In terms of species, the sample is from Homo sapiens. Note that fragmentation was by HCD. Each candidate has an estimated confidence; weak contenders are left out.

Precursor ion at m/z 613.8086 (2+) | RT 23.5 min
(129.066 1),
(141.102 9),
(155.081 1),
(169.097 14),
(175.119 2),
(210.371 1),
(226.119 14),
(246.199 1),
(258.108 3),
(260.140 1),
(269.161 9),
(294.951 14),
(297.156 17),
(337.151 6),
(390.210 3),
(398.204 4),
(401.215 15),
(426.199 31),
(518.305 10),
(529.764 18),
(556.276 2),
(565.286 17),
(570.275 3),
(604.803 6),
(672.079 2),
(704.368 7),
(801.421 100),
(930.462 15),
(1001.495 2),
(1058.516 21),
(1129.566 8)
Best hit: PAGAEPGEKGSAR (99%)
PTMs: none
Molecular formula: C50H83N17O19
Monoisotopic mass: 1225.6051 Da
Error: -2.0 ppm
Share of listed intensity explained: 92%
Organism: Homo sapiens
Neutral mass: 1225.603 Da
Stretches of unproven order: G7-E8, G10-A12
Assignments:
* 175.119 = y1
* 390.210 = y4
* 518.305 = y5
* 704.368 = y7
* 801.421 = y8
* 401.215 = y8(2+)
* 930.462 = y9
* 1001.495 = y10
* 1058.516 = y11
* 529.764 = y11(2+)
* 1129.566 = y12
* 565.286 = y12(2+)
* 169.097 = b2
* 226.119 = b3
* 297.156 = b4
* 426.199 = b5
* 556.276 = y12-H2O(2+)
* 141.102 = a2
* 269.161 = a4
* 398.204 = a5
* 604.803 = precursor-H2O(2+)
* 129.066 = int(AG)
* 155.081 = int(PG)
* 258.108 = int(GAE)